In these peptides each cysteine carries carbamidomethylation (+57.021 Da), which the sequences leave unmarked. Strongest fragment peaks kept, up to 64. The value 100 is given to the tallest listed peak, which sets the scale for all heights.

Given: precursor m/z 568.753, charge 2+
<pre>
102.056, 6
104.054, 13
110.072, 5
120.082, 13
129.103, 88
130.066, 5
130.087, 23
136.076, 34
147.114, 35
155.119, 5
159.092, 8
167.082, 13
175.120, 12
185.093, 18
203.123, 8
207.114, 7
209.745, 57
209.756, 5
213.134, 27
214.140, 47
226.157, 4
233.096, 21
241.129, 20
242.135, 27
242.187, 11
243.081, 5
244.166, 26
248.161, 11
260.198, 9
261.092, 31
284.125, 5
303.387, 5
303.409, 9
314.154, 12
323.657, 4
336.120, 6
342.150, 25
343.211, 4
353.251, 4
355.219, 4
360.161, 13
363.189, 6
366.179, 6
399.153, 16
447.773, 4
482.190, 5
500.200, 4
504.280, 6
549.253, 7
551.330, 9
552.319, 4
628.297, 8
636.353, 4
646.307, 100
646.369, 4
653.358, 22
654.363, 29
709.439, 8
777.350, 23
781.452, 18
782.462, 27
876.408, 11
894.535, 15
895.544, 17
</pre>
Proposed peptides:
- EMVMPGEDTK | 0.99
Mods: none | Calculated mass: 1135.4889 Da | Cleavages seen: 7 of 9 | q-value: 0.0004 | Order not fixed by the main ion series: E1-M2, G6-E7
Identified fragments: 147.114 y1 +K | 248.161 y2 +T | 363.189 y3 +D | 549.253 y5 +GE | 646.307 y6 +P | 323.657 y6++ | 777.350 y7 +M | 261.092 b2 +EM | 360.161 b3 +V | 129.103 y1-H2O | 130.087 y1-NH3 | 628.297 y6-H2O | 243.081 b2-H2O | 342.150 b3-H2O | 102.056 a1 | 233.096 a2 | 284.125 PGE internal | 399.153 PGED internal | 500.200 PGEDT internal | 104.054 immonium M

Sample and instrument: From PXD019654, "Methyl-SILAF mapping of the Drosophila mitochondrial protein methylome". Sample species: Drosophila melanogaster. Digestion: trypsin. Note that fragmentation was by HCD.